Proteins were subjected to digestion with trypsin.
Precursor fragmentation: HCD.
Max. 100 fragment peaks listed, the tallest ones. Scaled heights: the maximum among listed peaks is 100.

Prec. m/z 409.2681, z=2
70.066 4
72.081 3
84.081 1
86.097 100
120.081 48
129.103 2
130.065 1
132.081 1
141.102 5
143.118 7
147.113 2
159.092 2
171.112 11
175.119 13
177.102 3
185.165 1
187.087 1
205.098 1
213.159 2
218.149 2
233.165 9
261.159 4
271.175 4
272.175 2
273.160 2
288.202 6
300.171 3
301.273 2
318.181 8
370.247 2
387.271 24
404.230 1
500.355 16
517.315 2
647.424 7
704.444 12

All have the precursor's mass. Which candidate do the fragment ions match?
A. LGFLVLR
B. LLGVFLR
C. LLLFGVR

Option: A; peptide: LGFLVLR. Count of matched b and y ions: 8 for A, 3 for B and 2 for C.

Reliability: 99%
Labelled peaks: imm(V) at 72.08, imm(L/I) at 86.10, imm(F) at 120.08, a2 at 143.12, b2 at 171.11, y1 at 175.12, internal GF-CO at 177.10, internal LV-CO at 185.17, internal GF at 205.10, internal LV at 213.16, internal FL-CO at 233.17, internal FL at 261.16, y2-NH3 at 271.18, y2 at 288.20, b3-H2O at 300.17, b3 at 318.18, y3-NH3 at 370.25, y3 at 387.27, y4 at 500.36, y5 at 647.42, y6 at 704.44